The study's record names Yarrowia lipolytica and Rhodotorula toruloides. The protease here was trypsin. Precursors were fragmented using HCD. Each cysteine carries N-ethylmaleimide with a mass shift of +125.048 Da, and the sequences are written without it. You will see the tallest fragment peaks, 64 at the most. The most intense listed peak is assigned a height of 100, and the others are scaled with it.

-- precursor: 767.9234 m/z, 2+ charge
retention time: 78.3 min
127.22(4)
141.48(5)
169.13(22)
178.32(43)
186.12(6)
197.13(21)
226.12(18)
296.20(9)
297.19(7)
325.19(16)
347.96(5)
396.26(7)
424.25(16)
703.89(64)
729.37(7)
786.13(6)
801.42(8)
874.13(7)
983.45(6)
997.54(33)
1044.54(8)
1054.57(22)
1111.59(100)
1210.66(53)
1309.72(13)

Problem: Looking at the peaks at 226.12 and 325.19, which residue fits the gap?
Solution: For a gap of 99.07, the match is valine (V), with residue mass 99.07.

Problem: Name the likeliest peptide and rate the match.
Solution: GAPVVGGPVAIICTR
Match confidence: very strong
Also possible: nothing close

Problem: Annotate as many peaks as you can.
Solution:
y6: 801.42
y8: 997.54
y9: 1054.57
y10: 1111.59
y11: 1210.66
y12: 1309.72
y13 2+: 703.89
b3: 226.12
b4: 325.19
b5: 424.25
a4: 297.19
internal PV-CO: 169.13
internal PV: 197.13
internal PVV: 296.20

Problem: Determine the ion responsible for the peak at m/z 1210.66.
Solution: Peak m/z 1210.66 -> y11: the last 11 residues (VGGPVAIICTR), charge 1+.

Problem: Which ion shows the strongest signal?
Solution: Peak m/z 1111.59 -> y10: the last 10 residues (GGPVAIICTR), charge 1+.

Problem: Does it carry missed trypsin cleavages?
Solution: None.